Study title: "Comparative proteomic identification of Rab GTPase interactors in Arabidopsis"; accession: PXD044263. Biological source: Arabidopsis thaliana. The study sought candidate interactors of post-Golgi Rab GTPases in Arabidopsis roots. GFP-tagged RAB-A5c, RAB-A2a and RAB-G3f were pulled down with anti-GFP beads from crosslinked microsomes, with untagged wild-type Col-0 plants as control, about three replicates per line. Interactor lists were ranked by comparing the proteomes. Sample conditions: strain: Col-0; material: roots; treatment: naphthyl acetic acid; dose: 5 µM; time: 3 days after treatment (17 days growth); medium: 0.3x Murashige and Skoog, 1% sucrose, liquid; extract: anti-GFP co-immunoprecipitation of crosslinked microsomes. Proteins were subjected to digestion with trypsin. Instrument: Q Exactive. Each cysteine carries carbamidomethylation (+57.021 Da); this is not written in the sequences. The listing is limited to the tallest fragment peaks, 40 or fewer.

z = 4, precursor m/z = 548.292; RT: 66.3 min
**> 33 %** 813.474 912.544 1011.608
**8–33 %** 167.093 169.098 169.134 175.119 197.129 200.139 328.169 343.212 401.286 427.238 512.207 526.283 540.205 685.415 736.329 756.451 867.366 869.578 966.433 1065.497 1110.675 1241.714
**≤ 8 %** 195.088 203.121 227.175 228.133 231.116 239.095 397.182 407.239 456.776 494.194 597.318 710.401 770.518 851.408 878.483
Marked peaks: 175.119 y1 +R | 401.286 y3 +LL | 685.415 y5 +HF | 343.212 y5++ | 756.451 y6 +A | 813.474 y7 +G | 407.239 y7++ | 912.544 y8 +V | 456.776 y8++ | 1011.608 y9 +V | 1110.675 y10 +V | 1241.714 y11 +M | 167.093 internal GH-CO | 169.134 internal PV-CO | 195.088 internal GH | 197.129 internal PV | 203.121 internal VM-CO | 227.175 internal LL | 228.133 internal VGA | 231.116 internal VM | 328.169 internal PVM | 427.238 internal PVMV
Putative peptide: GGVDTEGHPVMVVVGAHFLLR
Confidence: probable, 90%
Modified residues: none
Chemical formula: C98H156N28O27S
Intensity explained: 70%
Cleavages seen: 9 of 20
Neutral mass: 2189.139 Da